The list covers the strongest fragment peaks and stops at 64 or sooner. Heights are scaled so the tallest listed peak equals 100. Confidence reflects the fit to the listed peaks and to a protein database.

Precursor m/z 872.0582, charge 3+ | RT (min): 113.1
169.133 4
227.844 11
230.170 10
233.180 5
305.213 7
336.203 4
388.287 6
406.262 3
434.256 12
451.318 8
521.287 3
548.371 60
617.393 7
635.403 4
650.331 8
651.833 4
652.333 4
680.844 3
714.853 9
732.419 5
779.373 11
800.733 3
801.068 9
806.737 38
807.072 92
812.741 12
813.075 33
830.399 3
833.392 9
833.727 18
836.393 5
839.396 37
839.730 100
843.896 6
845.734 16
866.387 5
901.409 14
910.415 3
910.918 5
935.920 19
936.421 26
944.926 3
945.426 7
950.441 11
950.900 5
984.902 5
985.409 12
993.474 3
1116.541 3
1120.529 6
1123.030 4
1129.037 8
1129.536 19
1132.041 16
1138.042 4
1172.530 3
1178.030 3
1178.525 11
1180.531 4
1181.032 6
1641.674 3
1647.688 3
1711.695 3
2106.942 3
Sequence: [TMTpro]-ESEEGNPVRGS[Phospho]EEDS[Phospho]PK[TMTpro]
Assignment confidence: 99%
Elemental formula: C89[13C]14H168N24[15N]4O46P2 | Precursor mass error: +1.3 ppm
Fragment annotation:
ion	m/z
p-H3PO4+++ iso1	839.73
y2+	548.37
p-H3PO4+++	839.40
b8-NH3+	1129.54
b14-H3PO4++	901.41
b1+	434.26
b6+	950.44
b4+	779.37
b11-H3PO4++	714.85
b3+	650.33
y1+	451.32
y3-H3PO4+	617.39
cleaved tag	305.21
b13-H3PO4++	843.90
b5+	836.39
y4-H3PO4+	732.42
p-NH3+++	866.39
b15-H3PO4++	984.90
b9++ iso1	652.33
b9++	651.83
y11-NH3+	1647.69
b2+	521.29
y4+	830.40
a1+	406.26

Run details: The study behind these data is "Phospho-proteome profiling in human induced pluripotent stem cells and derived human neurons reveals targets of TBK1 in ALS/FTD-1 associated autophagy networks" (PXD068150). The sample under study is from Homo sapiens. Digested with trypsin. The peptide ions were fragmented by HCD.